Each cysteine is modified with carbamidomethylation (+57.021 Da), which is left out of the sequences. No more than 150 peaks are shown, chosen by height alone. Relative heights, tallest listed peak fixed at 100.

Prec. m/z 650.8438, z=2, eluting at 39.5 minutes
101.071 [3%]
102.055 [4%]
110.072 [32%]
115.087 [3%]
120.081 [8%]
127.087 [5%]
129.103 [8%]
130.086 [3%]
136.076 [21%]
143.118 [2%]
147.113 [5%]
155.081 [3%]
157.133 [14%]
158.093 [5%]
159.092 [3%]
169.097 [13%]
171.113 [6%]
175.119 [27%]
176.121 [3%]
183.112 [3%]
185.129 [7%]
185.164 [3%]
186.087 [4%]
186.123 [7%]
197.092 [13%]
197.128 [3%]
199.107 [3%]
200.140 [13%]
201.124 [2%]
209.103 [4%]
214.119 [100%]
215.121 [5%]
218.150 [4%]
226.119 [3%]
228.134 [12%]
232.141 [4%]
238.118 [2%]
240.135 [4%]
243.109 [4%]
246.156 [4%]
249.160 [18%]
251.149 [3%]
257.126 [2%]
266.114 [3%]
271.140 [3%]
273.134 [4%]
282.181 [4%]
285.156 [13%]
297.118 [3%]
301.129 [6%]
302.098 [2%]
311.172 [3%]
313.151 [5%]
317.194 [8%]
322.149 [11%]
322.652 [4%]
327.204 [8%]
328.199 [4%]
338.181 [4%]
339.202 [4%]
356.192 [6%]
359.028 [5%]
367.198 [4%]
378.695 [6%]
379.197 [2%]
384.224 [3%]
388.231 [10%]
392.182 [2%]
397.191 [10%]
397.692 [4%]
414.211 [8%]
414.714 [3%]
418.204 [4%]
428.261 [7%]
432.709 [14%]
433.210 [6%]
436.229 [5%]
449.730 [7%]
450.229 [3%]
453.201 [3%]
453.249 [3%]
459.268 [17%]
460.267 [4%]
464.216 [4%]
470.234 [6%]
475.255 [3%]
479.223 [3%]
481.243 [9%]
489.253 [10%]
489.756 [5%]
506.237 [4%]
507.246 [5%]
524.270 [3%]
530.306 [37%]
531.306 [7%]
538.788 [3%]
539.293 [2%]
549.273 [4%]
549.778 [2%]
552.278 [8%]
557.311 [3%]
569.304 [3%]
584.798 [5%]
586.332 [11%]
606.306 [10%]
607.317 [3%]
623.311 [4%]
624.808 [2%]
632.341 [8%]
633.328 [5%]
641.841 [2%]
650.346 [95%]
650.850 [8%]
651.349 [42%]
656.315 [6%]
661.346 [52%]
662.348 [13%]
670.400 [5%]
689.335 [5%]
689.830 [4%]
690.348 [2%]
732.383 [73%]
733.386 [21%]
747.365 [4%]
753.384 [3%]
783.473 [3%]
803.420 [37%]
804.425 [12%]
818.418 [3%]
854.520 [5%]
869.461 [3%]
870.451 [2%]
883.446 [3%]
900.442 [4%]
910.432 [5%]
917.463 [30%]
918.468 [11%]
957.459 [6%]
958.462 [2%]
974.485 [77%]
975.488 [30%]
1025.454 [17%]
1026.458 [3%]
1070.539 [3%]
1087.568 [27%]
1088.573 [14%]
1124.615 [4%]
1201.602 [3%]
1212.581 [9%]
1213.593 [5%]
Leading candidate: VNLGNAAMAAAAAR
ID confidence: 99%
Other possibilities: n/a
Bond coverage: 13 of 13; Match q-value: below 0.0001; From protein: Lipid II isoglutaminyl synthase (glutamine-hydrolyzing) subunit MurT (murD, Q0RSZ2); Taxon: Frankia alni; Residues the ladder does not order: none
Interpreted peaks: 175.119 -> y(1); 246.156 -> y(2); 317.194 -> y(3); 388.231 -> y(4); 459.268 -> y(5); 530.306 -> y(6); 661.346 -> y(7); 732.383 -> y(8); 803.420 -> y(9); 917.463 -> y(10); 974.485 -> y(11); 1087.568 -> y(12); 1201.602 -> y(13); 214.119 -> b(2); 327.204 -> b(3); 384.224 -> b(4); 569.304 -> b(6); 158.093 -> y(1)-NH3; 900.442 -> y(10)-NH3; 957.459 -> y(11)-NH3; 1070.539 -> y(12)-NH3; 197.092 -> b(2)-NH3; 367.198 -> b(4)-NH3; 481.243 -> b(5)-NH3; 552.278 -> b(6)-NH3; 623.311 -> b(7)-NH3; 186.123 -> a(2); 641.841 -> p-H2O++; 143.118 -> int(LG-CO); 171.113 -> int(LG); 186.087 -> int(NA); 200.140 -> int(NL-CO); 228.134 -> int(NL); 243.109 -> int(GNA); 257.126 -> int(NAA); 285.156 -> int(NLG); 356.192 -> int(LGNA); 176.121 -> y(1) isotope; 215.121 -> b(2) isotope; 460.267 -> y(5) isotope; 531.306 -> y(6) isotope; 662.348 -> y(7) isotope; 733.386 -> y(8) isotope; 804.425 -> y(9) isotope; 918.468 -> y(10) isotope; 958.462 -> y(11)-NH3 isotope; 975.488 -> y(11) isotope; 1088.573 -> y(12) isotope

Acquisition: The origin of the sample is Frankia alni ACN14a. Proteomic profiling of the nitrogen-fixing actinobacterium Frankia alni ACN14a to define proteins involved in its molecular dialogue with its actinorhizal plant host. Sample conditions: strain: ACN14a. The sample was digested using trypsin. Spectra from Q Exactive.